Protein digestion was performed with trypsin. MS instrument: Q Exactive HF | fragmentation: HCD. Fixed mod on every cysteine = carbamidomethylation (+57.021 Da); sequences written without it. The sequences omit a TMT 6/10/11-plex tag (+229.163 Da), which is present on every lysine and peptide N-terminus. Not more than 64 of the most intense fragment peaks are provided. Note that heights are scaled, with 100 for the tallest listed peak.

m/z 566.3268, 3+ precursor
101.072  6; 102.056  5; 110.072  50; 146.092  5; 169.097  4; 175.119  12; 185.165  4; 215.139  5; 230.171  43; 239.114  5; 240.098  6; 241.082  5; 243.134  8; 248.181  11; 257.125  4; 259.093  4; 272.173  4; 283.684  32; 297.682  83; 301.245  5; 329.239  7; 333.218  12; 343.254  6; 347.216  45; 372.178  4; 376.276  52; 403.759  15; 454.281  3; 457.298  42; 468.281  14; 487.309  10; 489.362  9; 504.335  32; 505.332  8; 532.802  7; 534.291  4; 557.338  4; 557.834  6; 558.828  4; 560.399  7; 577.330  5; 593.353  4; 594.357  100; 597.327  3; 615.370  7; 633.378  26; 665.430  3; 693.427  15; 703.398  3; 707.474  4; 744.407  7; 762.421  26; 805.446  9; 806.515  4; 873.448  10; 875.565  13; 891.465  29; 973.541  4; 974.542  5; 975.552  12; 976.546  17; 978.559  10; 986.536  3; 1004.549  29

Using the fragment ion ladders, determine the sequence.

The precursor appears at m/z 566.3268 with charge 3+; its neutral mass is 1695.959 Da.

In the y series, reading runs from the C-terminus and begins at water plus a proton (19.018):
y1 376.276: +357.258 = K(+229.16)
y2 504.335: +128.059 = Q
y3 633.378: +129.043 = E
y4 762.421: +129.043 = E
y5 891.465: +129.044 = E
y6 1004.549: +113.084 = L/I
The whole peptide (MH+) lies 692.42 above the last y ion, matching a gap (residues unknown)

b series (read from the N-terminus; start 1.007, a proton):
b1 343.254: +342.247 = L/I with the terminal +229.16
b2 457.298: +114.044 = N
b3 594.357: +137.059 = H
b4 693.427: +99.070 = V
b5 806.515: +113.088 = L/I

LNHVLEEEQK, calculated mass 1695.956 Da, is the peptide that was matched. Telling L from I takes more than these masses.

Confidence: 0.99
Peak identities: 376.276 (y1 +K), 504.335 (y2 +Q), 633.378 (y3 +E), 762.421 (y4 +E), 891.465 (y5 +E), 1004.549 (y6 +L), 343.254 (b1 +L), 457.298 (b2 +N), 594.357 (b3 +H), 297.682 (b3^2), 693.427 (b4 +V), 347.216 (b4^2), 806.515 (b5 +L), 403.759 (b5^2), 468.281 (b6^2 +E), 532.802 (b7^2 +E), 597.327 (b8^2 +E), 487.309 (y2-NH3), 615.370 (y3-H2O), 744.407 (y4-H2O), 873.448 (y5-H2O), 986.536 (y6-H2O), 577.330 (b3-NH3), 665.430 (a4), 215.139 (internal LE-CO), 241.082 (internal EE-H2O), 243.134 (internal LE), 259.093 (internal EE), 372.178 (internal LEE), 101.072 (imm Q), 102.056 (imm E), 110.072 (imm H), 230.171 (intact tag)